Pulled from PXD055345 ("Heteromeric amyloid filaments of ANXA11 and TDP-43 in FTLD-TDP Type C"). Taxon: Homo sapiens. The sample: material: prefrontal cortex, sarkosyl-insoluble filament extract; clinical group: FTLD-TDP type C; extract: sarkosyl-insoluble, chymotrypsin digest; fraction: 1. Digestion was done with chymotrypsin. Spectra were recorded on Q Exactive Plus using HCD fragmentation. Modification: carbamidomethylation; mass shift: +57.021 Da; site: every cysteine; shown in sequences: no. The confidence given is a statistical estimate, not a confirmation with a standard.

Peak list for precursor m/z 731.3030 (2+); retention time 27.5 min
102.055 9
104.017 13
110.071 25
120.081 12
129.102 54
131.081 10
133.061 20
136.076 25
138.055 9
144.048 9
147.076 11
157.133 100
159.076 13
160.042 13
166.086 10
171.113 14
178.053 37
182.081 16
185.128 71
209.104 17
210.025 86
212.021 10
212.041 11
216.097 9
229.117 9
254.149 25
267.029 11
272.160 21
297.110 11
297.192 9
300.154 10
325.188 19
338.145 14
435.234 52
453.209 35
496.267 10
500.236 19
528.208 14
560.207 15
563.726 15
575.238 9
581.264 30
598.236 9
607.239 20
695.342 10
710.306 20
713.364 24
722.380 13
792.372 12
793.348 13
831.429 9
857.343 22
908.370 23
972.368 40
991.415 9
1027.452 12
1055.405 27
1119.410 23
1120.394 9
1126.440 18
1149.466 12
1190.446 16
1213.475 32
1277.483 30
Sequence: ALSAM[Oxidation]DM[Oxidation]EQRDY
Conf.: 99%
Precursor error: +0.2 ppm
Share of listed intensity explained: 49%
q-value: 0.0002
Protein: Glutaminase kidney isoform, mitochondrial (GLS, O94925)
Position in protein: 573-584
Species: Homo sapiens
Residues the ladder does not order: A1-L2
Peak labels: 102.055 (immonium E), 136.076 (immonium Y), 157.133 (a2), 182.081 (y1), 185.128 (b2), 254.149 (b3-18), 272.160 (b3), 297.110 (y2), 325.188 (b4-18), 453.209 (y3), 528.208 (y8-64^2), 560.207 (y8^2), 581.264 (y4), 710.306 (y5), 793.348 (y6-64), 857.343 (y6), 908.370 (y7-64), 972.368 (y7), 1055.405 (y8-64), 1119.410 (y8), 1126.440 (y9-64), 1190.446 (y9), 1213.475 (y10-64), 1277.483 (y10)